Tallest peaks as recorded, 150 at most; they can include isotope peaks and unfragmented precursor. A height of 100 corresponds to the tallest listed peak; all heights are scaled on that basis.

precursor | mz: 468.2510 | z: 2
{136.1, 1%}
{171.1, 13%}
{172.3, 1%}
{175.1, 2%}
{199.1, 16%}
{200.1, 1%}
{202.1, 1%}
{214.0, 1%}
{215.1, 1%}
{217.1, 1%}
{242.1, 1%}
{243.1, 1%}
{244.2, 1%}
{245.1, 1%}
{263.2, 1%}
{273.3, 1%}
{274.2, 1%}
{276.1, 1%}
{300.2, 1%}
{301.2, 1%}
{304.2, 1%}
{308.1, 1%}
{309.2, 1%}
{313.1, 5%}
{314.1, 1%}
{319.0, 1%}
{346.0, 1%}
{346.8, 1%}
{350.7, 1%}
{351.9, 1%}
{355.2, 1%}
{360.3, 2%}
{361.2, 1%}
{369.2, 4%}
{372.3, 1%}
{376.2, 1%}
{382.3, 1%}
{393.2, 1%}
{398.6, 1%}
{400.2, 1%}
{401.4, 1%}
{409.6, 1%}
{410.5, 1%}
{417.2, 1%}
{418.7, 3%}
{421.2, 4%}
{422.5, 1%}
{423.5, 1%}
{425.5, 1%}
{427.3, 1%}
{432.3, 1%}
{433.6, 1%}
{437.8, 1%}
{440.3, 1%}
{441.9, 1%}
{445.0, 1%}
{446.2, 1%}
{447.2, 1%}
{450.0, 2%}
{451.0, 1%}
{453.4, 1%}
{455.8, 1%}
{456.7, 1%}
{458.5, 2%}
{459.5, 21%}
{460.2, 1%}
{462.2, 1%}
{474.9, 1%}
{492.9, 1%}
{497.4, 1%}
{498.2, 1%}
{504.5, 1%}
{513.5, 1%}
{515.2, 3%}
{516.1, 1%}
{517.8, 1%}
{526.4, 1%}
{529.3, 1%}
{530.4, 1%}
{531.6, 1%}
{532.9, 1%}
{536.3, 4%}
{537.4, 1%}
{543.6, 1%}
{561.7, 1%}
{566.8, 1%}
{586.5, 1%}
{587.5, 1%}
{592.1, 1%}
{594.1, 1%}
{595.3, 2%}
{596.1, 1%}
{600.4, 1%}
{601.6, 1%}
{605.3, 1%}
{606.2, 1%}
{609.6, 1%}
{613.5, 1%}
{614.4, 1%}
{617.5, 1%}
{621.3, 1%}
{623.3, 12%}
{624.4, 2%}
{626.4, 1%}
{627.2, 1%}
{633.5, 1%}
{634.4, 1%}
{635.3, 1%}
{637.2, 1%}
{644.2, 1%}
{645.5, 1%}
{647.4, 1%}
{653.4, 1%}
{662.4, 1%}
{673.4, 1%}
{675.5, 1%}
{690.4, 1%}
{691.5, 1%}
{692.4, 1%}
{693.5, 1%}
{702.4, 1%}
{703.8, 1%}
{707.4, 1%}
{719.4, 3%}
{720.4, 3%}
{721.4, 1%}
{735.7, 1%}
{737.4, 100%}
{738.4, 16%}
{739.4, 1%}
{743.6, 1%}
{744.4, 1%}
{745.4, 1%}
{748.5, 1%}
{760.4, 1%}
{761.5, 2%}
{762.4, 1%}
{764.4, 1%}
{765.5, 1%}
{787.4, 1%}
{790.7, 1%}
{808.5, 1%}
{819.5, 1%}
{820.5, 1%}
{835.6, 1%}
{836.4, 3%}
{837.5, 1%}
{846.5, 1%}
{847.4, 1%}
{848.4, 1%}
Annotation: y(3) +FVR (421.2); y(4) +D (536.3); y(5) +S (623.3); y(6) +N (737.4); y(6) 2+ (369.2); y(7) +V (836.4); y(7) 2+ (418.7); b(2) +VV (199.1); b(3) +N (313.1); b(5) +SD (515.2); b(7) +FV (761.5); y(6)-H2O (719.4); a(2) (171.1); precursor-H2O 2+ (459.5); b(5) 13C (516.1); y(4) 13C (537.4); y(5) 13C (624.4); y(6) 13C (738.4); b(7) 13C (762.4); y(7) 13C (837.5)
Sequence: VVNSDFVR
How sure: 0.99
Could also be: none in contention
Chemical formula: C41H66N12O13
Intensity explained: 80%
Bond coverage: 6 of 7

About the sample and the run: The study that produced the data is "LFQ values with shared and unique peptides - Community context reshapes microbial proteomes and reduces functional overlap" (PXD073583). Digestion enzyme: trypsin. These are CID spectra. MS2 resolution: low (0.5 m/z tolerance).